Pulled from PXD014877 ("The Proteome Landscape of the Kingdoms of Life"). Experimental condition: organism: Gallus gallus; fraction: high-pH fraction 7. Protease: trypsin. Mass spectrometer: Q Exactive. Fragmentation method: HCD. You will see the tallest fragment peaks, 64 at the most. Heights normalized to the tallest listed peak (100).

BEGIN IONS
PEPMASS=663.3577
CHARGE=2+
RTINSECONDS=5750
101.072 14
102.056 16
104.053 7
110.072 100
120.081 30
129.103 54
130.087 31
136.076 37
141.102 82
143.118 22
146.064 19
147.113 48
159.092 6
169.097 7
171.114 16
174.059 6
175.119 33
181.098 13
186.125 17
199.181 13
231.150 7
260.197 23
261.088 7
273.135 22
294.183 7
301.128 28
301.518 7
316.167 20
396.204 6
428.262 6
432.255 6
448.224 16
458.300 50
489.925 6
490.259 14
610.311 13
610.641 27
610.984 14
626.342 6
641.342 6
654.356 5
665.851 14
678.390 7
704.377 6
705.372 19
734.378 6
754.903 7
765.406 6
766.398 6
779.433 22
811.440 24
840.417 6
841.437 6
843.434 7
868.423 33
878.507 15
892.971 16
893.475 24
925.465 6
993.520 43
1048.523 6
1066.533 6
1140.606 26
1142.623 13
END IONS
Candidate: K(cam)FDVTGYPTLK
Posterior probability: 80%
Competing matches: (cam)-KFDVTGYPTLK (10%)
Matched peaks, assuming the first:
120.081: Imm-F
129.103: y1-H2O
130.087: y1-NH3
136.076: Imm-Y
147.113: y1
260.197: y2
316.167: b2-NH3
448.224: b3
458.300: y4
654.356: prec-H2O^2+
678.390: y6
705.372: b6
779.433: y7
868.423: b7
878.507: y8
993.520: y9
1048.523: b9-H2O
1066.533: b9
1140.606: y10